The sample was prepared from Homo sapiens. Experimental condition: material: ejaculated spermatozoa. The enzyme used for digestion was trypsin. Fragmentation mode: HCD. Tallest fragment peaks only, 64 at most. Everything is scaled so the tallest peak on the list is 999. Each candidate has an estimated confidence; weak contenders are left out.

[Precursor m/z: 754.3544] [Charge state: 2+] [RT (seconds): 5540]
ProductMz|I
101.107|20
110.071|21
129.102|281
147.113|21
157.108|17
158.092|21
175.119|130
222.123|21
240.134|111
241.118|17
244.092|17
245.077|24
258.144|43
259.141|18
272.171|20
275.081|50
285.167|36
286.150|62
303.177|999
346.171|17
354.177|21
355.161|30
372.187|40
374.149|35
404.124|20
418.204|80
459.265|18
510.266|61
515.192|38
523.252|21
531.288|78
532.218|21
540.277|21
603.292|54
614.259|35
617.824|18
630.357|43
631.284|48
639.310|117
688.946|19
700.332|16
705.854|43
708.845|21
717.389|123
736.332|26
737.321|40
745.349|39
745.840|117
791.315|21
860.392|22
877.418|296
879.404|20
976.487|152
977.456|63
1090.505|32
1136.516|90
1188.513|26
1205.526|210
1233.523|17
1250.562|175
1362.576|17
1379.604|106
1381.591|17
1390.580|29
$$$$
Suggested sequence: KENC[Carbamidomethyl]VC[Carbamidomethyl]SVIDQR (99%)
PTMs: carbamidomethylation on C4 and carbamidomethylation on C6
Molecular formula: C59H102N20O22S2
Monoisotopic mass: 1506.6919 Da
Backbone bonds with an ion: 11 of 11
Source protein: T-complex protein 11 homolog (TCP11, Q8WWU5)
Residues: 418-429
Taxon: Homo sapiens
Precursor neutral mass: 1506.694 Da
Annotated peaks:
175.119 → y1
303.177 → y2
418.204 → y3
531.288 → y4
630.357 → y5
717.389 → y6
877.418 → y7
976.487 → y8
1136.516 → y9
1250.562 → y10
1379.604 → y11
258.144 → b2
372.187 → b3
532.218 → b4
631.284 → b5
791.315 → b6
1090.505 → b9
1205.526 → b10
157.108 → y1-H2O
158.092 → y1-NH3
285.167 → y2-H2O
286.150 → y2-NH3
860.392 → y7-NH3
1233.523 → y10-NH3
1362.576 → y11-NH3
240.134 → b2-H2O
241.118 → b2-NH3
354.177 → b3-H2O
355.161 → b3-NH3
515.192 → b4-NH3
614.259 → b5-NH3
101.107 → a1
603.292 → a5
745.349 → parent-H2O++
745.840 → parent-NH3++
244.092 → EN internal
275.081 → NC[Carbamidomethyl] internal
374.149 → NC[Carbamidomethyl]V internal
404.124 → ENC[Carbamidomethyl] internal